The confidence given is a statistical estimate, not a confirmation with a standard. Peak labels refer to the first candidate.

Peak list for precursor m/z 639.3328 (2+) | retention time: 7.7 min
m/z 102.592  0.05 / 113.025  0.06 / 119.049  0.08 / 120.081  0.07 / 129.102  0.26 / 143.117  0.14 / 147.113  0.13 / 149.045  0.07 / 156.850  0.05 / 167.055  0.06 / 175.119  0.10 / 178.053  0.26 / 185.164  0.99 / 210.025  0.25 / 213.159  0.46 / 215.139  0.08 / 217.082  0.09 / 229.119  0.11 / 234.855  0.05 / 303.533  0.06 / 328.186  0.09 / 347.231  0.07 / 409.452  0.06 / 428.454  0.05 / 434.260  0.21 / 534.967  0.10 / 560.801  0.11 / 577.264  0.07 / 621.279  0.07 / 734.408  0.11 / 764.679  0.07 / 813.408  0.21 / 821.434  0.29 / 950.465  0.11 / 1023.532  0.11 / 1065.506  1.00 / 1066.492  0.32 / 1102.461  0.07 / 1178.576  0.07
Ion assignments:
mz,ion
147.11,y1
347.23,y3
434.26,y4
734.41,y7
821.43,y8
950.47,y9
1065.51,y10
1178.58,y11
213.16,b2
328.19,b3
129.10,y1-H2O
185.16,a2
217.08,ES internal
229.12,LD internal
Proposed peptide: VLDESSNVSTVK (confident)
Modified residues: none; Theoretical neutral mass: 1276.6511 Da; Cleavages seen: 8 of 11; Protein match: Transcription elongation factor SPT5 (spt5, Q54K42); Protein positions: 655-666; Protein's organism: Dictyostelium discoideum; Residues the ladder does not order: S6-V8, T10-V11

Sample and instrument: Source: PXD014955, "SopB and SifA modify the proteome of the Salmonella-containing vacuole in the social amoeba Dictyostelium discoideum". The study covers Dictyostelium discoideum and Salmonella enterica subsp. enterica serovar Typhimurium str. 14028S. Recorded for this sample: fraction: gel slice 3. Proteolysis was carried out with trypsin. Fragmentation by HCD; spectra measured on Q Exactive.